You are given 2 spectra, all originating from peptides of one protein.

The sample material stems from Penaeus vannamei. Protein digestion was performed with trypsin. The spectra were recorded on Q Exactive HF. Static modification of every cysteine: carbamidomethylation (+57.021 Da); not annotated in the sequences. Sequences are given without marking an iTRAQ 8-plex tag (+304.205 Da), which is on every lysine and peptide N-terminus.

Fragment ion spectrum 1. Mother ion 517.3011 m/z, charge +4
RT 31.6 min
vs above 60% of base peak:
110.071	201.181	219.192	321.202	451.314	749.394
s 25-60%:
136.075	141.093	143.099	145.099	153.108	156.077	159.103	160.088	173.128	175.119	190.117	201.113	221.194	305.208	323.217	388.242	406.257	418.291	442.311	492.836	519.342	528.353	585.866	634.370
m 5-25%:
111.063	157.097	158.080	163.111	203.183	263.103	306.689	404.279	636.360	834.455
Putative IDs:
1. TLN[Deamidated]DFDATKK (confidence 99%)
Identified fragments:
305.208 intact tag
406.257 b1+
442.311 y2++
451.314 y1+
492.836 y3++
519.342 b2+
528.353 y4++
585.866 y5++
634.370 b3+
749.394 b4+

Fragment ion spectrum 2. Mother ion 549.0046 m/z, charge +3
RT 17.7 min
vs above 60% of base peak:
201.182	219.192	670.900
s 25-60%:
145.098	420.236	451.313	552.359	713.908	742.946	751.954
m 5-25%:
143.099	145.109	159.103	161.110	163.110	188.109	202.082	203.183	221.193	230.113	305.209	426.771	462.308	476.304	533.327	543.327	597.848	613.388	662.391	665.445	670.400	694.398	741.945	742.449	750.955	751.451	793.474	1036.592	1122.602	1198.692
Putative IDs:
1. DKAAAEK (confidence 95%)
Identified fragments:
305.209 intact tag
420.236 b1+
426.771 b2++
451.313 y1+
533.327 b5++
543.327 precursor-NH3+++
597.848 b6++
613.388 y6++
793.474 y5+

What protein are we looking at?
Putative myosin heavy chain, muscle-like (C7M84_008710, A0A3R7P1J2).

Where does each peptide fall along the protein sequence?
DKAAAEK (4-10), TLNDFDATKK (32-41).

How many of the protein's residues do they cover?
The peptides include 17 of the 153 residues of the protein (11%).